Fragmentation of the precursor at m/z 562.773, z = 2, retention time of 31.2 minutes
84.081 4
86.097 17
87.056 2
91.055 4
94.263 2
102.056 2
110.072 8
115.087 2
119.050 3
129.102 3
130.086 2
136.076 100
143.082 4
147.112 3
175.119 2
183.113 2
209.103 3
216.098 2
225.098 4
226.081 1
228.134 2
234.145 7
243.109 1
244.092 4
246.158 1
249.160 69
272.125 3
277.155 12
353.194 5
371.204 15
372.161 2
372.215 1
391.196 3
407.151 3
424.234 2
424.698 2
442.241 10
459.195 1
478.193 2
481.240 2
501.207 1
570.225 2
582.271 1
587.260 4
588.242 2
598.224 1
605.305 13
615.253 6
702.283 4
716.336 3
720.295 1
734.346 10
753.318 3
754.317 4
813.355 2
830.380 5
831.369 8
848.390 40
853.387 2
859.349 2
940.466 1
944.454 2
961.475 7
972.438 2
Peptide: YLNEYAHSK [99%]
Chemical formula: C51H73N13O16
Monoisotopic mass: 1123.5298 Da
Share of listed intensity explained: 85%
Cleavages seen: 8 of 8
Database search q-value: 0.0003
Protein's organism: Segatella baroniae
Peak identities: imm. Y 136.076 | a2 249.160 | y7 848.390 | imm. L/I 86.097 | y3 371.204 | y5 605.305 | b2 277.155 | y4 442.241 | y6 734.346 | y7-NH3 831.369 | imm. H 110.072 | y8 961.475 | y2 234.145 | y7-H2O 830.380 | y3-H2O 353.194 | int. NE 244.092 | int. HS 225.098 | imm. K-NH3 84.081 | y6-H2O 716.336 | b3 391.196 | y1 147.112 | y1-H2O 129.102 | int. AH 209.103 | int. NEYA 478.193 | imm. N 87.056 | y7²⁺ 424.698 | int. LN 228.134 | y8²⁺ 481.240 | int. NE-CO 216.098 | y8-NH3 944.454 | y1-NH3 130.086 | imm. E 102.056 | y4-H2O 424.234 | int. EYAH 501.207 | int. YAHS 459.195 | int. NE-H2O 226.081

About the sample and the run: The sample is from Segatella baroniae B14. Sample details: strain: B14; material: cells; medium: M2-B. The digest was prepared with trypsin. These are HCD spectra acquired on Q Exactive HF.